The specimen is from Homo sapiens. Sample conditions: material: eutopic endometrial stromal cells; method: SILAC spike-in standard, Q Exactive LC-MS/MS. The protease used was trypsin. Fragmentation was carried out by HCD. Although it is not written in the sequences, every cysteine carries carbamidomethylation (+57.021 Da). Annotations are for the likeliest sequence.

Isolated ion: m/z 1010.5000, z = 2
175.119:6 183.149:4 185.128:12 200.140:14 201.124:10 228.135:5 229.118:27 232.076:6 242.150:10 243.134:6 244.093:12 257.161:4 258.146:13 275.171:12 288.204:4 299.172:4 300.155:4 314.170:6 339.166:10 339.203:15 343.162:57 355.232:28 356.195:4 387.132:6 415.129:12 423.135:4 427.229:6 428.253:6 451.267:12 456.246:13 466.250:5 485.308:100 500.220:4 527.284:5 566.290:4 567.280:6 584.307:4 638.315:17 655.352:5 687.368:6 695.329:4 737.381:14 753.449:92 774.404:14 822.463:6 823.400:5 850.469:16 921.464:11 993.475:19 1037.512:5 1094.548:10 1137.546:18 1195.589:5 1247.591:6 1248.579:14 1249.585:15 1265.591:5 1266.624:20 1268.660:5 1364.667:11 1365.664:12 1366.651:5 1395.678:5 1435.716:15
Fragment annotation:
275.171 → y2 +QK
485.308 → y4 +PL
687.368 → y6 +SD
774.404 → y7 +S
921.464 → y8 +F
1137.546 → y10 +TD
1265.591 → y11 +Q
1364.667 → y12 +V
1435.716 → y13 +A
229.118 → b2 +VE
343.162 → b3 +N
456.246 → b4 +L
584.307 → b5 +Q
655.352 → b6 +A
257.161 → y2-18
258.146 → y2-17
1247.591 → y11-18
1248.579 → y11-17
566.290 → b5-18
567.280 → b5-17
638.315 → b6-17
737.381 → b7-17
201.124 → a2
428.253 → a4
200.140 → NL-28 internal
228.135 → NL internal
242.150 → LQ internal
244.093 → EN internal
299.172 → QAV internal
339.203 → PLQ internal
356.195 → NLQ internal
427.229 → NLQA internal
1249.585 → y11-17 isotope
1365.664 → y12 isotope
ID: VENLQAVQTDFSSDPLQK with an M+1 precursor
Conf.: strong, 90%
Lower-ranked matches: none
PTMs: none
Backbone bonds with an ion: 12 of 17
From protein: Guanine nucleotide-exchange factor SEC12 (PREB, Q9HCU5)
Residues: 141-158
Organism: Homo sapiens
Order not shown by the fragments: V1-E2, T9-D10, S13-D14, P15-L16, Q17-K18
Looks chimeric with: ACFDEEATGTIQEDYLR (2+, m/z 1009.44): y1 175.119, b2 232.076, y2 288.204, y3 451.267, y6 823.400, y9 1094.548, y10 1195.589, y12 1395.678